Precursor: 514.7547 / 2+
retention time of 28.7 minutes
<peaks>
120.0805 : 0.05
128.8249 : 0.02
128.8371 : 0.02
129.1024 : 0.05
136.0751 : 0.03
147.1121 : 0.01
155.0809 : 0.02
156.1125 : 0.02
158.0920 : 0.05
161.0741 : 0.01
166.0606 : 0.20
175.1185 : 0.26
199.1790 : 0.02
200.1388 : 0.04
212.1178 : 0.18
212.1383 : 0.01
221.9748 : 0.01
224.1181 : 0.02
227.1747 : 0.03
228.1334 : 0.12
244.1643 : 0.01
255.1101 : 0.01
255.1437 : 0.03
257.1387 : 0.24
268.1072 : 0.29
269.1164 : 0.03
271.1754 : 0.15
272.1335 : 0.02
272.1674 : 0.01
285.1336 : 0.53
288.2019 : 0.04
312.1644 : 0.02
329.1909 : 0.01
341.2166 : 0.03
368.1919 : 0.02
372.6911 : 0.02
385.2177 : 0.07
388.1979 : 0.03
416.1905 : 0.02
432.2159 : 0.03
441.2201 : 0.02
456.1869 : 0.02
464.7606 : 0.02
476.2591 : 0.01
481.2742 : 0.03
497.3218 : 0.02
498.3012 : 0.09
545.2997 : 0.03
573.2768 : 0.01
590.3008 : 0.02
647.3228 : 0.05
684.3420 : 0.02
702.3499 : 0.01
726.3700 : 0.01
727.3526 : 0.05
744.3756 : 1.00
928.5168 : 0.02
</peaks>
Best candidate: FHPGNFGPR
Posterior probability: 99%
Molecular formula: C48H65N15O11
Calculated monoisotopic mass: 1027.4988 Da
Precursor mass error: -3.8 ppm
Matched intensity: 58%
From protein: Small ribosomal subunit protein mS25 (Mrps25, Q9D125)
Protein positions: 124-132
Organism: Mus musculus
Annotation: {"y1": 175.12, "y2": 272.17, "y3": 329.19, "y4": 476.26, "y5": 590.30, "y6": 647.32, "y7": 744.38, "y7^2": 372.69, "y8^2": 441.22, "b2": 285.13, "y1-17": 158.09, "y2-17": 255.14, "y3-17": 312.16, "y5-17": 573.28, "y7-17": 727.35, "a2": 257.14, "int PG": 155.08, "int PGNF": 416.19, "Imm-F": 120.08}

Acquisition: Organism(s): Mus musculus. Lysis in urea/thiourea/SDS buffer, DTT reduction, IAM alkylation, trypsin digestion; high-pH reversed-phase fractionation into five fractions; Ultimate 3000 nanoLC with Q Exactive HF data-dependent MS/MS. Experimental condition: material: male germ cells; fraction: fraction 5. Protease: trypsin. Fragmentation was carried out by HCD, with Q Exactive HF as the instrument.